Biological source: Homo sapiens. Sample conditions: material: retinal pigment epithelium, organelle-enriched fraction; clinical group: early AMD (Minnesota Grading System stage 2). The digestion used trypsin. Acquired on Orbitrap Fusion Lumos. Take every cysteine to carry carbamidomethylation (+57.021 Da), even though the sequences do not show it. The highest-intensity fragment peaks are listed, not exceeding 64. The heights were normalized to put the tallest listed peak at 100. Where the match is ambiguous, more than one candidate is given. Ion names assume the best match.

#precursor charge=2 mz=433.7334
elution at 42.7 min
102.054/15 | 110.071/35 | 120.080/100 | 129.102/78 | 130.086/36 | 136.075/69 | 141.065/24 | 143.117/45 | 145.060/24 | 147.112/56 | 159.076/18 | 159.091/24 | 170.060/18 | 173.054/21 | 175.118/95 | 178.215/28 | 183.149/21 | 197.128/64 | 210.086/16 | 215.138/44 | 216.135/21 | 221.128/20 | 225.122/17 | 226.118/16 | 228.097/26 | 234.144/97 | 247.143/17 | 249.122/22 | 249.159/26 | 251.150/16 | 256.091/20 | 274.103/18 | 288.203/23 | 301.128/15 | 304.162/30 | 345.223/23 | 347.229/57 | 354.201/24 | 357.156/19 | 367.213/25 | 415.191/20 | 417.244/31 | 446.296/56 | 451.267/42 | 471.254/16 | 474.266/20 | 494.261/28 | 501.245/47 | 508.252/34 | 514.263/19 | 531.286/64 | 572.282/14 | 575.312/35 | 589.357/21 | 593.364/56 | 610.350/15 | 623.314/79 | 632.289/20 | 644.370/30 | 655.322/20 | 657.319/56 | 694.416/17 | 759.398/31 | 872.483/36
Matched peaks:
- y1, 147.112
- y2, 234.144
- y3, 347.229
- y4, 446.296
- y5, 593.364
- y6, 694.416
- b2, 173.054
- b3, 274.103
- y1-H2O, 129.102
- y1-NH3, 130.086
- y2-H2O, 216.135
- y4-NH3 2+, 215.138
- y7-H2O 2+, 367.213
- b3-H2O, 256.091
- a2, 145.060
- immonium F, 120.080
Candidate: DGTFVISK
P(correct): 0.99
PTMs: none; Monoisotopic mass: 865.4545 Da; Backbone bonds with an ion: 6 of 7; Source protein: Phosphatidylglycerophosphatase and protein-tyrosine phosphatase 1 (PTPMT1, Q8WUK0); Organism: Homo sapiens; Measured neutral mass: 865.452 Da; Order not fixed by the main ion series: D1-G2